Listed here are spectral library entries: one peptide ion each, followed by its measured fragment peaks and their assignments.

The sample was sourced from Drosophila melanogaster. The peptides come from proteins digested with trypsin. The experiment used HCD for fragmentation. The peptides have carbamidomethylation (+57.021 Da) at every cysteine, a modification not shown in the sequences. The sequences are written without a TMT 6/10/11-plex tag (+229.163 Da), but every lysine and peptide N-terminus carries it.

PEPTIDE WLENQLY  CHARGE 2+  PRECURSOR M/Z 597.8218
115.087	6	?
120.081	48	?
132.077	12	?
136.076	46	Imm-Y
138.661	5	?
156.624	5	?
159.092	12	Imm-W
165.055	18	?
175.120	8	?
179.397	6	?
182.082	24	y1
198.128	10	?
201.124	12	?
221.129	10	?
226.083	31	?
227.857	31	?
230.171	48	whole tag
242.660	6	?
247.178	7	?
247.197	9	?
248.181	25	?
251.174	27	?
264.579	6	?
295.166	7	y2
301.077	10	?
364.747	6	?
388.256	14	a1
416.250	63	b1
428.471	6	?
472.742	6	?
498.775	6	?
501.341	12	a2
529.336	88	b2
571.367	10	?
630.384	27	a3
642.405	14	?
658.379	100	b3
672.960	6	?
691.205	6	?
702.402	11	?
744.425	13	a4
772.421	53	b4
789.448	35	?
872.487	18	a5
895.454	6	?
897.464	6	?
900.477	32	b5
Confidence in the match: 98%

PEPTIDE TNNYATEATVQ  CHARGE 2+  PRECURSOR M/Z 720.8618
136.076	70	Imm-Y
147.077	100	y1
155.082	15	AT-H2O internal
155.118	5	?
167.082	7	?
169.134	8	?
173.092	13	AT internal
173.128	13	?
183.077	16	?
185.056	17	?
203.103	10	TE-CO internal
213.087	7	TE-H2O internal
227.066	19	?
230.171	19	whole tag
231.098	21	TE internal
246.145	24	y2
266.114	9	?
266.151	9	?
270.145	5	?
276.156	5	?
280.156	12	?
284.124	10	?
296.088	11	?
304.115	5	?
314.098	44	?
330.664	6	?
332.110	8	?
339.178	6	?
349.187	8	?
361.687	17	?
367.124	5	?
367.198	6	?
385.136	19	?
385.171	8	?
397.206	11	?
430.212	14	?
438.724	17	?
445.263	17	b2
447.730	13	?
476.271	5	?
489.248	9	?
503.246	14	?
531.309	9	a3
559.305	98	b3
645.365	7	?
694.375	38	?
741.414	22	?
742.419	23	?
765.409	11	a5
776.380	7	b5-NH3
793.405	89	b5
850.433	10	?
866.455	10	a6
876.441	36	b6-H2O
894.453	43	b6
995.501	12	a7
1005.484	11	b7-H2O
1006.472	7	b7-NH3
1023.494	47	b7
1066.532	5	a8
1094.534	25	b8
1151.554	6	?
1177.571	30	b9-H2O
1195.581	8	b9
Confidence in the match: 99%

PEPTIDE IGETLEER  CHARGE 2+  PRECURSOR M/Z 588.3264
102.055	14	Imm-E
112.087	9	Imm-R-NH3
115.087	9	?
116.071	17	?
154.061	8	?
157.134	4	?
158.093	26	y1-NH3
158.131	4	?
159.077	5	GE-CO internal
172.072	5	?
175.119	83	y1
176.160	5	?
186.153	5	?
187.071	12	GE internal
187.144	10	TL-CO internal
188.160	13	?
213.087	4	?
215.139	9	TL internal
226.119	6	?
227.103	5	?
230.170	100	whole tag
230.176	8	?
241.082	4	EE-H2O internal
243.134	8	LE internal
252.098	5	?
259.093	5	EE internal
269.125	13	?
270.108	12	GET-H2O internal
286.151	5	y2-H2O
287.135	14	y2-NH3
288.119	14	GET internal
300.156	4	?
304.161	48	y2
315.259	15	a1
326.171	3	?
331.218	6	?
343.254	15	b1
355.198	5	?
376.276	5	?
383.193	6	?
398.167	4	?
400.275	12	b2
401.204	3	GETL internal
444.302	4	?
445.306	4	?
501.323	11	a3
529.318	41	b3
546.289	5	y4
586.341	8	?
602.371	10	a4
612.356	7	b4-H2O
630.366	36	b4
647.335	12	y5
715.455	9	a5
725.440	4	b5-H2O
743.451	9	b5
833.401	14	y7
844.500	3	a6
872.494	7	b6
946.481	7	?
1000.495	7	?
1017.522	11	?
1018.519	16	?
1020.531	5	?
Confidence in the match: 95%